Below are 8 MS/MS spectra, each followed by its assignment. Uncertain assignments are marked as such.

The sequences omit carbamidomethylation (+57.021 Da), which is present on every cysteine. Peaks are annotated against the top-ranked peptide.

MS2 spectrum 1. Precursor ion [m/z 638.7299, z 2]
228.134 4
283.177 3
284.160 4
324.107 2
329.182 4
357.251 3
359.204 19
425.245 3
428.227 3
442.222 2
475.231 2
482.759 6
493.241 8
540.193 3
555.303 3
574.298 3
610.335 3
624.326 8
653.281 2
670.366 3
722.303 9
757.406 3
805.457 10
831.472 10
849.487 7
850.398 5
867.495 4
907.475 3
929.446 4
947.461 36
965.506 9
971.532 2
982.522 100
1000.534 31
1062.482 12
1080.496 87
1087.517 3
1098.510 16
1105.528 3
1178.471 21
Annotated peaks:
359.20	y_3 +PSR
324.11	b_2 +RS(+79.97)
428.23	y_4-98
540.19	b_4-98
653.28	b_5-98
Rank 1: RS(+79.97)FS(+79.97)IS(+79.97)PSR (confidence 0.80)
Measured neutral mass: 1275.445 Da

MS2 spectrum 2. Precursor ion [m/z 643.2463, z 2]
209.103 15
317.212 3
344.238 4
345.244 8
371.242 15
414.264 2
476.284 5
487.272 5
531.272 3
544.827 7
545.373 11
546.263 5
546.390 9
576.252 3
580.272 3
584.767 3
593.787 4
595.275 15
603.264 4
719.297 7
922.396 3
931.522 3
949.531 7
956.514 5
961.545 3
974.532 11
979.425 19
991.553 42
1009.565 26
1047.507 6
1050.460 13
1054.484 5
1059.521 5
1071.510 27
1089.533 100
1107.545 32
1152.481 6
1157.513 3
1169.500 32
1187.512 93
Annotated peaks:
371.24	y_3 +PVR
Rank 1: S(+79.97)RS(+79.97)RST(+79.97)PVR (confidence 0.15); alternatively S(+79.97)RSRS(+79.97)T(+79.97)PVR (confidence 0.15); alternatively SRS(+79.97)RS(+79.97)T(+79.97)PVR (confidence 0.05); alternatively S(+79.97)RS(+79.97)RS(+79.97)TPVR (confidence 0.05)
Measured neutral mass: 1284.478 Da

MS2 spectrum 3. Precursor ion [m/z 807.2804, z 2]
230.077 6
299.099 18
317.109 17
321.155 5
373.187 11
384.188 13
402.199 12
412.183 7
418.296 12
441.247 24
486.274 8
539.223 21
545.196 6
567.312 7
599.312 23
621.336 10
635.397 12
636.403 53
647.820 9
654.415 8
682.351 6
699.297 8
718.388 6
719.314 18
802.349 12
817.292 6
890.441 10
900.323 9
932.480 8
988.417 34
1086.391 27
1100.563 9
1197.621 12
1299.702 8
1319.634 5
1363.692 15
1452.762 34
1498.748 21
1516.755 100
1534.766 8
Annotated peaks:
539.22	y_5
817.29	y_7 +PT(+79.97)
230.08	b_3 +GGD
317.11	b_4 +S
441.25	y_5-98
719.31	y_7-98
900.32	y_8-98
1086.39	y_10-98
299.10	b_4-18
412.18	b_5-18
699.30	b_8-98
Rank 1: GGDSIGET(+79.97)PT(+79.97)PGAS(+79.97)K (confidence 0.85)
Error: +0.1 ppm
Protein's organism: Homo sapiens
Measured neutral mass: 1612.546 Da
Stretches of unproven order: G1-D3, I5-T8, P9-T10, P11-K15

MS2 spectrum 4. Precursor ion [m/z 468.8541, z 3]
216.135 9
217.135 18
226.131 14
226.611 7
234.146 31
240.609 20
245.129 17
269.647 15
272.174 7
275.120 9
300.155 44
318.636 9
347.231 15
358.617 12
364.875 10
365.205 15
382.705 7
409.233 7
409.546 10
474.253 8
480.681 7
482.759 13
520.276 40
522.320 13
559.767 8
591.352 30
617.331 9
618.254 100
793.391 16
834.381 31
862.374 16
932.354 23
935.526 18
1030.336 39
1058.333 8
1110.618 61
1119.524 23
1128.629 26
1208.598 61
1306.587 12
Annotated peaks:
234.15	y_2 +SK
347.23	y_3 +L
591.35	y_5 +PF
240.61	b_3^2 +RRS(+79.97)
1058.33	b_7
216.14	y_2-18
275.12	b_4-98^2
358.62	b_5-98^2
480.68	b_7-98^2
1030.34	a_7
Rank 1: RRS(+79.97)S(+79.97)S(+79.97)PFLSK (confidence 0.98)
Error: +0.3 ppm
Protein's organism: Homo sapiens
Measured neutral mass: 1403.540 Da
Stretches of unproven order: R1-S3, P6-F7, S9-K10

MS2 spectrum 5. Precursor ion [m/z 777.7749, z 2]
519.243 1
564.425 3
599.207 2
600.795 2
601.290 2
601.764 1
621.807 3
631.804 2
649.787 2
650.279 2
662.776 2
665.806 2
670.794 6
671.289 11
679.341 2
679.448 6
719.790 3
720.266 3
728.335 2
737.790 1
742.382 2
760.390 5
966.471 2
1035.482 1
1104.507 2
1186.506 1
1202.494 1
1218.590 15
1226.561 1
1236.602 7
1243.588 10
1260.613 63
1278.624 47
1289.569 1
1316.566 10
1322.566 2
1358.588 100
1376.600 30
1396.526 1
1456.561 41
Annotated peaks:
760.39	y_6
742.38	y_6-18
966.47	y_8-98
1289.57	y_10-98
Rank 1: S(+79.97)RS(+79.97)HS(+79.97)PMSNRR (confidence 0.85)
Error: -0.5 ppm
Protein's organism: Homo sapiens
Measured neutral mass: 1553.535 Da
Stretches of unproven order: S1-S5, P6-R11

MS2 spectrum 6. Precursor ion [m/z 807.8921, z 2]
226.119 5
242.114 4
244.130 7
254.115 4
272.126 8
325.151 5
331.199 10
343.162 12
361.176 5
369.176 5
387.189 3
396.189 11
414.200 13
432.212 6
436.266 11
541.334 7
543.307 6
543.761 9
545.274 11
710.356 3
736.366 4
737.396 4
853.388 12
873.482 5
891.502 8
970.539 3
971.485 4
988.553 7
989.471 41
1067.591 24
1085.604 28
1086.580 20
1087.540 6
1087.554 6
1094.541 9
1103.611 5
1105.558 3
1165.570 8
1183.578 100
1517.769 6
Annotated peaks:
331.20	y_3 +PSK
541.33	y_5 +PL
989.47	y_9
543.76	y_10^2 +P
1183.58	y_11 +P
361.18	b_4
432.21	b_5 +A
891.50	y_9-98
988.55	y_10-98
1085.60	y_11-98
1165.57	y_11-18
543.31	y_11-98^2
272.13	b_3-18
343.16	b_4-18
414.20	b_5-18
226.12	int TAA-18
244.13	int TAA
Rank 1: TSTAAPPPPSS(+79.97)PLPSK (confidence 0.70); alternatively TSTAAPPPPS(+79.97)SPLPSK (confidence 0.15)
Protein's organism: Homo sapiens
Measured neutral mass: 1613.770 Da

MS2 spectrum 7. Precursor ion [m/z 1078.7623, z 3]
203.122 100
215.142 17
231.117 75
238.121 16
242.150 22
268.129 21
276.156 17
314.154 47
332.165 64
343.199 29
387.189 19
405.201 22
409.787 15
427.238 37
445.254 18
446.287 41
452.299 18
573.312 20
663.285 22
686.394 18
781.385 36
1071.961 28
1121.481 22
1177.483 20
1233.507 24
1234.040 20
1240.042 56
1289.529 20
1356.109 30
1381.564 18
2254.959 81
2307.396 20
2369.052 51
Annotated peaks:
276.16	y_2 +EK
405.20	y_3 +E
663.29	y_5 +EE
231.12	b_2 +MV
332.17	b_3 +T
445.25	b_4 +L
573.31	b_5 +Q
686.39	b_6 +L
387.19	y_3-18
314.15	b_3-18
427.24	b_4-18
203.12	a_2
215.14	int TL
242.15	int LQ
343.20	int TLQ
Rank 1: MVTLQLLNQQEQEKEES(+79.97)S(+79.97)S(+79.97)EEEEEK (confidence 0.80)
Measured neutral mass: 3233.265 Da

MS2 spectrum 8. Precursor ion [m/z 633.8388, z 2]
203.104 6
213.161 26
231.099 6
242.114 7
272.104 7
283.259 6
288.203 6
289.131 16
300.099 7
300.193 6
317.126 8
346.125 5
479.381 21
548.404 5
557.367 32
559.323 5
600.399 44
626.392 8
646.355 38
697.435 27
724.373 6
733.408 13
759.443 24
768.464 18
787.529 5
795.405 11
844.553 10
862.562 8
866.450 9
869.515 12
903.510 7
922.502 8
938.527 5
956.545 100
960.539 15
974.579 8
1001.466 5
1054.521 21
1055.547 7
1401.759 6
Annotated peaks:
557.37	y_5
724.37	y_6 +S(+79.97)
795.41	y_7 +A
866.45	y_8 +A
1054.52	y_10 +ST
213.16	b_2 +LV
300.19	b_3 +S
626.39	y_6-98
697.44	y_7-98
768.46	y_8-98
869.52	y_9-98
956.55	y_10-98
Rank 1: LVSTAAS(+79.97)PSLIK (confidence 0.99)
Error: -0.1 ppm
Protein's organism: Homo sapiens
Measured neutral mass: 1265.663 Da
Stretches of unproven order: L1-V2, P8-K12

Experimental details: The analysed material came from Homo sapiens. The peptides result from digestion with trypsin. Instrument = Q Exactive HF-X. Charge deconvolution was applied to those fragments whose charge was readable.